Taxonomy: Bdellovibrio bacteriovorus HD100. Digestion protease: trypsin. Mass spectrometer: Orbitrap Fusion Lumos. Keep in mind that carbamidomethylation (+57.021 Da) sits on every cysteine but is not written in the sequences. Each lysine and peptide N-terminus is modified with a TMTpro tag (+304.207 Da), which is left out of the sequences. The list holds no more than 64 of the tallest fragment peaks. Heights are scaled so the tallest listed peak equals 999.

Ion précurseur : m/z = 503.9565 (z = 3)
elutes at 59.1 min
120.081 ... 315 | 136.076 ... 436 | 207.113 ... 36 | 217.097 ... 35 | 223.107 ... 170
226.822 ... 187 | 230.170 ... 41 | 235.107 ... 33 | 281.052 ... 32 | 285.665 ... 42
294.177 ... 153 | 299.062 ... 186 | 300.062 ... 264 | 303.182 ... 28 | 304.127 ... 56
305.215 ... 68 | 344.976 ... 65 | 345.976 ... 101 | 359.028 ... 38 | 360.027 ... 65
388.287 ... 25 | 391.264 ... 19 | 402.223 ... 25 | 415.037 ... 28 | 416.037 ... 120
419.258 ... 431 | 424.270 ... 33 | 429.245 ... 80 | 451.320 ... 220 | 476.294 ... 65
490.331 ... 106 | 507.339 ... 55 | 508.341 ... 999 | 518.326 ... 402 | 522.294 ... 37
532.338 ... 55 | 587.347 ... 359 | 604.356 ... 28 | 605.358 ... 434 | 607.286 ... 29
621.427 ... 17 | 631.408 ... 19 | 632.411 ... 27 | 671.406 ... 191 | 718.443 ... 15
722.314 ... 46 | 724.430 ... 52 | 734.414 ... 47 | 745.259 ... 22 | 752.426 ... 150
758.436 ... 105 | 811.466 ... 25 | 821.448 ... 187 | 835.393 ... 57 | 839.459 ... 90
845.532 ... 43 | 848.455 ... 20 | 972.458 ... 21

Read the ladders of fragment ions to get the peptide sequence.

Charge 3+ and m/z 503.9565 put the neutral mass of the precursor at 1508.848 Da.

y series from the C-terminal end, starting value H2O + H+ (19.018):
y1 451.320: +432.302 = K(+304.21)
y2 508.341: +57.021 = G
y3 671.406: +163.065 = Y
y4 758.436: +87.030 = S
The whole peptide (MH+) lies 751.42 above the last y ion, matching an unread stretch

b series read N-terminus first; origin at a proton (1.007):
b1 419.258: +418.251 = N with the terminal +304.21
b2 518.326: +99.068 = V
b3 605.358: +87.032 = S
b4 752.426: +147.068 = F
b5 839.459: +87.033 = S
Last b ion to MH+ minus water: 652.39 = an unread stretch

The matching sequence is NVSFSYGK, which has a calculated mass of 1508.848 Da.

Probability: 99%
Peak identities:
120.081,immonium F
136.076,immonium Y
207.113,internal-SF-CO
217.097,internal-SF-H2O
235.107,internal-SF
305.215,tag ion
391.264,a1
419.258,b1
451.320,y1
490.331,a2
508.341,y2
518.326,b2
587.347,b3-H2O
605.358,b3
671.406,y3
724.430,a4
734.414,b4-H2O
752.426,b4
758.436,y4
811.466,a5
821.448,b5-H2O
839.459,b5